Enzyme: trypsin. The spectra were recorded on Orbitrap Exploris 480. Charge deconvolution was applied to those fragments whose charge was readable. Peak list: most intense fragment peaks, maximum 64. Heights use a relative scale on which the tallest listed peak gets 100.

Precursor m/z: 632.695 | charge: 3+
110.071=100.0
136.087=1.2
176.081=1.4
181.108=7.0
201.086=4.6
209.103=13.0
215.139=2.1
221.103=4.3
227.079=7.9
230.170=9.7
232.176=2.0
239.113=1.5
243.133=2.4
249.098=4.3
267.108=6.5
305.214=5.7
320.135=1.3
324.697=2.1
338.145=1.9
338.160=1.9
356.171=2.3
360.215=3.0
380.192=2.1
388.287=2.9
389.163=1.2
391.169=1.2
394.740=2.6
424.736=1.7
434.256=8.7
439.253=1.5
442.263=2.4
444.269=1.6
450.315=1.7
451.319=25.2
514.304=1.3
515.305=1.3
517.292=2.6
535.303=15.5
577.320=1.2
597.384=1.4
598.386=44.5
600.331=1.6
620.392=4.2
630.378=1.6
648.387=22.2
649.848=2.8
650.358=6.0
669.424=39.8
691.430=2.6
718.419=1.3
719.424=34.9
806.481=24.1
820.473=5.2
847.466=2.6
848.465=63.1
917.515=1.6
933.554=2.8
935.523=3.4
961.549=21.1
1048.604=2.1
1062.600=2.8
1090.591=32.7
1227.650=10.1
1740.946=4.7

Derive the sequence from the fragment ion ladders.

With m/z 632.695 and charge 3+, the precursor has a neutral mass of 1895.063 Da.

y series | from C-terminus | start H2O + H+ (19.018):
y1 451.319: +432.301 = K(+304.21)
y2 598.386: +147.067 = F
y3 669.424: +71.038 = A
y4 806.481: +137.057 = H
y5 935.523: +129.042 = E
y6 1048.604: +113.081 = L/I
From the last y ion up to MH+: 847.47 = residues not identified by this step

b series, read from the N-terminus, starting from a proton (1.007):
b1 434.256: +433.249 = E with the terminal +304.21
b2 535.303: +101.047 = T
b3 648.387: +113.084 = L/I
b4 719.424: +71.037 = A
b5 848.465: +129.041 = E
b6 961.549: +113.084 = L/I
b7 1090.591: +129.042 = E
b8 1227.650: +137.059 = H
Subtract the last b ion from the whole peptide (MH+, less water): 650.41 = residues not identified by this step

The peptide that matches is [TMTpro]-ETLAELEHAFK[TMTpro], with a calculated mass of 1895.065 Da. The masses do not tell L from I, so that choice is not read from the ladders.

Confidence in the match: very high
Matched peaks: 110.071 = imm H; 181.108 = internal HA-28; 201.086 = internal AE; 209.103 = internal HA; 215.139 = internal TL; 239.113 = internal EH-28; 243.133 = internal EL; 249.098 = internal EH-18; 267.108 = internal EH; 305.214 = tag ion; 320.135 = internal EHA-18; 338.145 = internal EHA; 356.171 = internal HAF; 380.192 = internal LEH; 434.256 = b(1); 451.319 = y(1); 517.292 = b(2)-18; 535.303 = b(2); 598.386 = y(2); 620.392 = a(3); 630.378 = b(3)-18; 648.387 = b(3); 649.848 = b(9)^2+; 669.424 = y(3); 691.430 = a(4); 719.424 = b(4); 806.481 = y(4); 820.473 = a(5); 848.465 = b(5); 917.515 = y(5)-18; 933.554 = a(6); 935.523 = y(5); 961.549 = b(6); 1048.604 = y(6); 1062.600 = a(7); 1090.591 = b(7); 1227.650 = b(8)